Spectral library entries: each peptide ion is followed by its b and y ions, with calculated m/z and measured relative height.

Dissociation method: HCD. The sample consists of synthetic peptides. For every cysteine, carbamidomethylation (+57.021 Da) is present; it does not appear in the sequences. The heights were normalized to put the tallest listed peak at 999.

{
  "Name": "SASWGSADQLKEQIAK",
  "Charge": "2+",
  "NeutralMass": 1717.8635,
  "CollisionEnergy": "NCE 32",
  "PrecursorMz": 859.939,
  "msms": {"147.113": [310, "y1"], "159.076": [315, "b2"], "218.150": [593, "y2"], "246.108": [148, "b3"], "331.234": [210, "y3"], "432.188": [30, "b4"], "459.293": [178, "y4"], "479.290": [29, "y8++"], "489.209": [68, "b5"], "536.803": [46, "y9++"], "576.241": [35, "b6"], "588.335": [350, "y5"], "615.838": [126, "y11++"], "630.796": [25, "b12++"], "644.349": [441, "y12++"], "694.826": [44, "b13++"], "716.430": [374, "y6"], "737.388": [483, "y13++"], "751.368": [18, "b14++"], "762.305": [45, "b8"], "780.904": [476, "y14++"], "816.423": [72, "y15++"], "890.364": [39, "b9"], "957.573": [196, "y8"], "1003.448": [70, "b10"], "1072.600": [362, "y9"], "1131.543": [21, "b11"], "1143.637": [356, "y10"], "1230.669": [413, "y11"], "1260.585": [113, "b12"], "1287.690": [999, "y12"], "1388.644": [126, "b13"], "1473.770": [143, "y13"], "1501.728": [65, "b14"], "1560.802": [51, "y14"]}
}

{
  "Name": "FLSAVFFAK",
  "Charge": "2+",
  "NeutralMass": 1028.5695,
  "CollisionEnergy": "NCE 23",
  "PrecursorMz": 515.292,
  "msms": {"147.113": [10, "y1"], "218.150": [11, "y2"], "261.160": [297, "b2"], "348.192": [37, "b3"], "365.218": [18, "y3"], "385.216": [10, "y7++"], "419.229": [7, "b4"], "441.758": [17, "y8++"], "512.287": [51, "y4"], "518.297": [6, "b5"], "611.355": [63, "y5"], "682.392": [82, "y6"], "769.424": [999, "y7"], "882.508": [77, "y8"]}
}

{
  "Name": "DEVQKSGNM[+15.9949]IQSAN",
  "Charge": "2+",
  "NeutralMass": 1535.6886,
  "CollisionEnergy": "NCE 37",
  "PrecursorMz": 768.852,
  "msms": {"133.061": [612, "y1"], "204.098": [151, "y2"], "245.077": [999, "b2"], "291.130": [79, "y3"], "344.145": [247, "b3"], "419.188": [52, "y4"], "429.701": [37, "b8++"], "472.204": [71, "b4"], "503.219": [149, "b9++"], "532.273": [11, "y5"], "600.299": [31, "b5"], "687.331": [74, "b6"], "744.352": [44, "b7"], "858.395": [118, "b8"], "1005.431": [84, "b9"], "1065.499": [18, "y10"], "1118.515": [30, "b10"]}
}

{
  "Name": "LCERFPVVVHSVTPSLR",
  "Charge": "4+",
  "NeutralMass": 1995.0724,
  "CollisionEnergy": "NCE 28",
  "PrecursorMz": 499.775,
  "msms": {"175.119": [64, "y1"], "236.648": [85, "y4++"], "274.122": [78, "b2"], "280.136": [13, "b4++"], "287.171": [56, "y5++"], "288.203": [53, "y2"], "353.671": [46, "b5++"], "375.235": [50, "y3"], "402.197": [68, "b6++"], "413.222": [61, "b10+++"], "430.922": [52, "y12+++"], "442.233": [48, "b11+++"], "448.751": [302, "y8++"], "451.731": [45, "b7++"], "472.288": [431, "y4"], "475.255": [18, "b12+++"], "498.285": [78, "y9++"], "501.266": [20, "b8++"], "531.979": [57, "y14+++"], "547.819": [116, "y10++"], "559.266": [64, "b4"], "573.336": [311, "y5"], "574.993": [411, "y15+++"], "619.329": [60, "b10++"], "628.337": [999, "y16+++"], "645.880": [81, "y12++"], "662.845": [78, "b11++"], "672.404": [201, "y6"], "706.334": [153, "b5"], "759.436": [457, "y7"], "896.495": [148, "y8"], "902.455": [16, "b7"], "995.563": [21, "y9"], "1001.524": [41, "b8"], "1100.592": [67, "b9"]}
}

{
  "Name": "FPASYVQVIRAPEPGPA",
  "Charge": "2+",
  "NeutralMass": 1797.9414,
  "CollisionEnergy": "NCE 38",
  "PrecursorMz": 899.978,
  "msms": {"187.108": [999, "y2"], "244.129": [401, "y3"], "245.128": [603, "b2"], "316.166": [236, "b3"], "341.182": [831, "y4"], "403.198": [174, "b4"], "470.225": [12, "y5"], "566.261": [59, "b5"], "581.324": [14, "b10++"], "616.843": [5, "b11++"], "638.314": [73, "y7"], "665.329": [38, "b6"], "729.891": [5, "b13++"], "778.417": [12, "b14++"], "793.388": [35, "b7"], "794.416": [268, "y8"], "892.456": [23, "b8"], "907.500": [289, "y9"], "1005.540": [10, "b9"], "1006.568": [265, "y10"], "1134.627": [498, "y11"], "1161.641": [63, "b10"], "1232.679": [16, "b11"], "1233.695": [403, "y12"], "1329.731": [7, "b12"], "1396.758": [171, "y13"], "1458.774": [84, "b13"], "1483.790": [227, "y14"], "1554.828": [194, "y15"], "1555.827": [88, "b14"], "1651.880": [17, "y16"]}
}

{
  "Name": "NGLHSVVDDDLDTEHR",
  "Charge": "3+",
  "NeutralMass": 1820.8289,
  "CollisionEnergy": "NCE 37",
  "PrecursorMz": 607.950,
  "msms": {"156.593": [39, "y2++"], "172.072": [155, "b2"], "175.119": [408, "y1"], "271.638": [97, "y4++"], "285.156": [95, "b3"], "304.661": [16, "b6++"], "312.178": [672, "y2"], "329.151": [87, "y5++"], "385.693": [51, "y6++"], "411.709": [33, "b8++"], "422.215": [229, "b4"], "441.220": [204, "y3"], "443.207": [18, "y7++"], "469.222": [15, "b9++"], "500.720": [17, "y8++"], "509.247": [213, "b5"], "526.736": [13, "b10++"], "542.268": [783, "y4"], "608.315": [290, "b6"], "657.295": [999, "y5"], "657.302": [999, "y11++"], "707.383": [161, "b7"], "770.379": [234, "y6"], "822.410": [65, "b8"], "885.406": [133, "y7"], "937.437": [55, "b9"], "1000.433": [82, "y8"], "1052.464": [218, "b10"], "1115.460": [128, "y9"], "1214.528": [29, "y10"], "1400.629": [20, "y12"]}
}

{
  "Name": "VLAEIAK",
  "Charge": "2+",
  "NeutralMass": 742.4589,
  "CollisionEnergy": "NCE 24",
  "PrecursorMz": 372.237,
  "msms": {"147.113": [33, "y1"], "213.160": [182, "b2"], "218.150": [103, "y2"], "266.160": [2, "y5++"], "284.197": [8, "b3"], "322.703": [26, "y6++"], "331.234": [82, "y3"], "413.239": [5, "b4"], "460.277": [56, "y4"], "526.324": [2, "b5"], "531.314": [999, "y5"], "644.398": [440, "y6"]}
}

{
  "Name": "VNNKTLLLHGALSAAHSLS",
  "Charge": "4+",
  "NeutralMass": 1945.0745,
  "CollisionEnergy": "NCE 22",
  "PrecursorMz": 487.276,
  "msms": {"106.050": [208, "y1"], "110.071": [197, "immonium H"], "214.119": [91, "b2"], "293.153": [59, "y6++"], "336.669": [119, "y7++"], "392.240": [33, "b7++"], "425.591": [30, "b12+++"], "443.225": [88, "y4"], "514.262": [299, "y5"], "517.311": [85, "b9++"], "525.770": [80, "y11++"], "545.822": [97, "b10++"], "547.646": [273, "b16+++"], "557.304": [84, "b5"], "576.657": [999, "b17+++"], "578.328": [135, "y17+++"], "581.341": [624, "b11++"], "585.299": [266, "y6"], "614.351": [228, "b18+++"], "616.343": [399, "y18+++"], "637.883": [450, "b12++"], "638.854": [85, "y13++"], "672.331": [226, "y7"], "681.399": [194, "b13++"], "695.396": [70, "y14++"], "716.917": [36, "b14++"], "745.920": [44, "y15++"], "752.436": [130, "b15++"], "783.472": [46, "b7"]}
}

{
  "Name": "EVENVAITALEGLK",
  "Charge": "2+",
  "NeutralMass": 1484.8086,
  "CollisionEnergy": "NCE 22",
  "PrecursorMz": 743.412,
  "msms": {"147.113": [47, "y1"], "229.118": [116, "b2"], "260.197": [9, "y2"], "317.218": [70, "y3"], "358.161": [68, "b3"], "446.261": [64, "y4"], "472.204": [129, "b4"], "507.813": [4, "y10++"], "559.345": [70, "y5"], "564.835": [12, "y11++"], "571.272": [402, "b5"], "629.356": [87, "y12++"], "630.382": [132, "y6"], "642.309": [107, "b6"], "678.890": [7, "y13++"], "731.430": [474, "y7"], "755.393": [77, "b7"], "844.514": [344, "y8"], "856.441": [27, "b8"], "915.551": [999, "y9"], "927.478": [9, "b9"], "1014.619": [97, "y10"], "1040.562": [10, "b10"], "1128.662": [103, "y11"], "1169.605": [9, "b11"], "1226.626": [4, "b12"], "1257.705": [104, "y12"], "1339.710": [9, "b13"]}
}

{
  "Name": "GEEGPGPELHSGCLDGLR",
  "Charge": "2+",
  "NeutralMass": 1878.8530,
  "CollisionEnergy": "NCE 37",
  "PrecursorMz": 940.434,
  "msms": {"175.119": [311, "y1"], "187.071": [183, "b2"], "345.224": [999, "y3"], "460.251": [89, "y4"], "677.333": [254, "y12++"], "733.366": [80, "y6"], "754.370": [124, "y14++"], "790.388": [287, "y7"], "877.420": [634, "y8"], "1014.479": [645, "y9"], "1127.563": [246, "y10"], "1256.605": [96, "y11"], "1353.658": [147, "y12"], "1410.679": [167, "y13"]}
}

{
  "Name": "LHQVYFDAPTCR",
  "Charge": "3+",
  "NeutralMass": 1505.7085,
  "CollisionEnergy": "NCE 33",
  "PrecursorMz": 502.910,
  "msms": {"175.119": [175, "y1"], "251.150": [223, "b2"], "267.129": [493, "y4++"], "302.647": [35, "y5++"], "335.150": [80, "y2"], "379.209": [293, "b3"], "436.197": [312, "y3"], "452.222": [16, "b7++"], "478.277": [325, "b4"], "533.250": [999, "y4"], "604.287": [242, "y5"], "641.341": [304, "b5"], "719.314": [185, "y6"], "788.409": [49, "b6"], "866.383": [37, "y7"], "903.436": [124, "b7"], "974.473": [24, "b8"]}
}

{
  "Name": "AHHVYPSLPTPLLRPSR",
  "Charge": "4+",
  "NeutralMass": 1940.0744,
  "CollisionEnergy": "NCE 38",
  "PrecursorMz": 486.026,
  "msms": {"175.119": [197, "y1"], "209.103": [158, "b2"], "262.151": [13, "y2"], "304.651": [14, "b5++"], "346.162": [458, "b3"], "353.177": [21, "b6++"], "359.204": [168, "y3"], "371.240": [20, "y6++"], "419.767": [825, "y7++"], "445.231": [362, "b4"], "470.290": [204, "y8++"], "515.305": [12, "y4"], "518.817": [999, "y9++"], "575.359": [130, "y10++"], "608.294": [312, "b5"], "618.875": [165, "y11++"], "628.389": [34, "y5"], "667.401": [111, "y12++"], "741.473": [17, "y6"], "792.379": [55, "b7"], "838.526": [123, "y7"], "939.573": [15, "y8"], "1036.626": [40, "y9"]}
}